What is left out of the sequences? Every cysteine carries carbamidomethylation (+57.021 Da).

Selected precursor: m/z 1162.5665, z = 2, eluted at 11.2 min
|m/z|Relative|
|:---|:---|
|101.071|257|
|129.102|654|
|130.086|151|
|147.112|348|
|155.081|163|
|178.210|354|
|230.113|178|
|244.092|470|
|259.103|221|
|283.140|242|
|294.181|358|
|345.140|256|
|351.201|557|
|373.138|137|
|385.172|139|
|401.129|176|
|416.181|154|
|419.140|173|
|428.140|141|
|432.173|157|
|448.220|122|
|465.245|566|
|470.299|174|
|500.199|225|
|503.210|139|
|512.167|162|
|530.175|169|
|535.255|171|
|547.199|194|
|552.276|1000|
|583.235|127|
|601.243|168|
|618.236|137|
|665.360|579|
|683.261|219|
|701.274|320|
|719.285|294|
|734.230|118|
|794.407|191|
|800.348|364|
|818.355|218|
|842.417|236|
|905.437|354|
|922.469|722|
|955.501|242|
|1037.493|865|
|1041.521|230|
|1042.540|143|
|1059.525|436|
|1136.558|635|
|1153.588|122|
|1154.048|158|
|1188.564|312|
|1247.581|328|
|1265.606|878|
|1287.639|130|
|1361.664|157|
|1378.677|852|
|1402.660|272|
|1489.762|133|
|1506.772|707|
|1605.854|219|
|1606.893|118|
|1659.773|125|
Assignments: 101.071 [imm Q] | 129.102 [y1-H2O] | 130.086 [y1-NH3] | 147.112 [y1] | 155.081 [b2-H2O] | 230.113 [internal TQ] | 244.092 [internal QD] | 259.103 [internal SNG] | 283.140 [b3-H2O] | 294.181 [y2] | 345.140 [internal TQD] | 351.201 [y3] | 373.138 [internal DQE] | 416.181 [b4] | 419.140 [internal DSDT] | 432.173 [internal TQDS] | 448.220 [y4-NH3] | 465.245 [y4] | 470.299 [internal VKLE] | 503.210 [b5] | 535.255 [y5-NH3] | 552.276 [y5] | 618.236 [b6] | 665.360 [y6] | 701.274 [b7-H2O] | 719.285 [b7] | 794.407 [y7] | 800.348 [b8-H2O] | 818.355 [b8] | 905.437 [y8-NH3] | 922.469 [y8] | 1037.493 [y9] | 1041.521 [b10-H2O] | 1059.525 [b10] | 1136.558 [y10] | 1154.048 [prec-NH3++] | 1188.564 [b11] | 1247.581 [y11-H2O] | 1265.606 [y11] | 1287.639 [b12] | 1361.664 [y12-NH3] | 1378.677 [y12] | 1402.660 [b13] | 1489.762 [y13-NH3] | 1506.772 [y13] | 1605.854 [y14] | 1659.773 [b15]
Plausible peptides:
- ATQDSDTVKLEVDQELSNGFK, probability 99%
Calculated mass: 2323.1179 Da
Matched intensity: 84%
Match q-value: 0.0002
Stretches of unproven order: A1-D4

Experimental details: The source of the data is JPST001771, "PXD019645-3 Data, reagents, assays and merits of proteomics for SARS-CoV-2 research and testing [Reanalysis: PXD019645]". Experimental condition: material: cells. Digestion protease: trypsin. Instrument of acquisition: Orbitrap Fusion Lumos.